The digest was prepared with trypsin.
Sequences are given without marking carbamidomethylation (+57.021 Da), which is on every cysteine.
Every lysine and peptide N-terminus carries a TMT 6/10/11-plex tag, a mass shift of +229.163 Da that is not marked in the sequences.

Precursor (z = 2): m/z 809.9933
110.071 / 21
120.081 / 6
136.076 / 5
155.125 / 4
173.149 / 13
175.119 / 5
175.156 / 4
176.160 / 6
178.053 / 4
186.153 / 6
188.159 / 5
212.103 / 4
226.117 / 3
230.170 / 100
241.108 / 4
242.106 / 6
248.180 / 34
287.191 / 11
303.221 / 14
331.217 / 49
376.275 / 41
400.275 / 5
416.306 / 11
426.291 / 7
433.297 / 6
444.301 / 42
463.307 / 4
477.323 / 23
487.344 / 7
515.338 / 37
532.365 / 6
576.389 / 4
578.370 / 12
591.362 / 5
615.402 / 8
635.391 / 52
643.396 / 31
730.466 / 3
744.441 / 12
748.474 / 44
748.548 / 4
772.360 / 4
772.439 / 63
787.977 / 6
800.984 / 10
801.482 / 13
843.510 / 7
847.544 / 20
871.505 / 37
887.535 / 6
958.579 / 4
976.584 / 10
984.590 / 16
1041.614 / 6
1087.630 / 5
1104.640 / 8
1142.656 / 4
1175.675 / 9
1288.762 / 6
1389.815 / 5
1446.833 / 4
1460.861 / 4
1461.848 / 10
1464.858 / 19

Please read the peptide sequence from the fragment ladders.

The neutral mass of the precursor (m/z 809.9933, 2+) is 1617.972 Da.

y ions: C-terminus first, starting mass water plus a proton (19.018):
y1 376.275: +357.257 = K(+229.16)
y2 477.323: +101.048 = T
y3 578.370: +101.047 = T
y4 635.391: +57.021 = G
y5 748.474: +113.083 = L/I
y6 847.544: +99.070 = V
y7 976.584: +129.040 = E
y8 1104.640: +128.056 = Q
y9 1175.675: +71.035 = A
y10 1288.762: +113.087 = L/I
Whole peptide (MH+) minus the last y ion: 330.22 = T with the terminal +229.16

b series, read from the N-terminus, beginning at a proton (1.007):
b1 331.217: +330.210 = T with the terminal +229.16
b2 444.301: +113.084 = L/I
b3 515.338: +71.037 = A
b4 643.396: +128.058 = Q
b5 772.439: +129.043 = E
b6 871.505: +99.066 = V
b7 984.590: +113.085 = L/I
b8 1041.614: +57.024 = G
b9 1142.656: +101.042 = T
Delta (MH+ - H2O - last b): 458.31 = perhaps K(+229.16) + T (order unknown)

So the match is TLAQEVLGTTK, and its mass works out to 1617.971 Da. These steps cannot tell L from I.

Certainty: 99%
Interpreted peaks:
230.17	intact tag
303.22	a1
331.22	b1
376.28	y1
416.31	a2
426.29	b2-18
444.30	b2
477.32	y2
487.34	a3
515.34	b3
578.37	y3
615.40	a4
635.39	y4
643.40	b4
730.47	y5-18
744.44	a5
748.47	y5
772.44	b5
800.98	precursor-18^2
801.48	precursor-17^2
843.51	a6
847.54	y6
871.51	b6
958.58	y7-18
976.58	y7
984.59	b7
1041.61	b8
1104.64	y8
1142.66	b9
1175.68	y9
1288.76	y10